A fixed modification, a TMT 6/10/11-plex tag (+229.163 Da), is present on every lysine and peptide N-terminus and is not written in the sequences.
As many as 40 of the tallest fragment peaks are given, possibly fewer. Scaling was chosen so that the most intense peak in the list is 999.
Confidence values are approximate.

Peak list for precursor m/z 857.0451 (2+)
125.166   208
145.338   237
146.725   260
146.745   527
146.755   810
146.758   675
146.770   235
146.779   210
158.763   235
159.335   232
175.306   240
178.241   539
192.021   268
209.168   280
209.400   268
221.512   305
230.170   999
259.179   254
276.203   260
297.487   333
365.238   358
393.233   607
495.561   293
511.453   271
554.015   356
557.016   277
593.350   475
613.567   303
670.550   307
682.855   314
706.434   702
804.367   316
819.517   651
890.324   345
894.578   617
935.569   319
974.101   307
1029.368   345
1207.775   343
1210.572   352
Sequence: YISLLPVIPVTLR
Posterior probability: 0.90
Modifications: only the fixed ones
Formula: C80[13C]4H142N17[15N]O19
Explained intensity: 31%
Bonds covered: 5 of 12
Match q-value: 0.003
Marked peaks:
125.166   208 [n/a]
145.338   237 [n/a]
146.725   260 [n/a]
146.745   527 [n/a]
146.755   810 [n/a]
146.758   675 [n/a]
146.770   235 [n/a]
146.779   210 [n/a]
158.763   235 [n/a]
159.335   232 [n/a]
175.306   240 [n/a]
178.241   539 [n/a]
192.021   268 [n/a]
209.168   280 [n/a]
209.400   268 [n/a]
221.512   305 [n/a]
230.170   999 [intact tag]
259.179   254 [n/a]
276.203   260 [n/a]
297.487   333 [n/a]
365.238   358 [a1]
393.233   607 [b1]
495.561   293 [n/a]
511.453   271 [n/a]
554.015   356 [n/a]
557.016   277 [n/a]
593.350   475 [b3]
613.567   303 [n/a]
670.550   307 [n/a]
682.855   314 [n/a]
706.434   702 [b4]
804.367   316 [n/a]
819.517   651 [b5]
890.324   345 [n/a]
894.578   617 [y8]
935.569   319 [n/a]
974.101   307 [n/a]
1029.368   345 [n/a]
1207.775   343 [y11]
1210.572   352 [n/a]

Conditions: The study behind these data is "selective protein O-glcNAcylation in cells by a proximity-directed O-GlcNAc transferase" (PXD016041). The sample was taken from Homo sapiens. The study tests whether fusing a nanobody (against GFP or the EPEA tag) to a truncated O-GlcNAc transferase, OGT(4), directs O-GlcNAc onto selected target proteins in human cells without broadly changing global O-GlcNAc levels. Chemical proteomics and glycoproteomics compare nanobody-OGT(4) with global O-GlcNAc elevation. Digestion of the proteins employed trypsin. MS instrument: LTQ Orbitrap | fragmentation: HCD.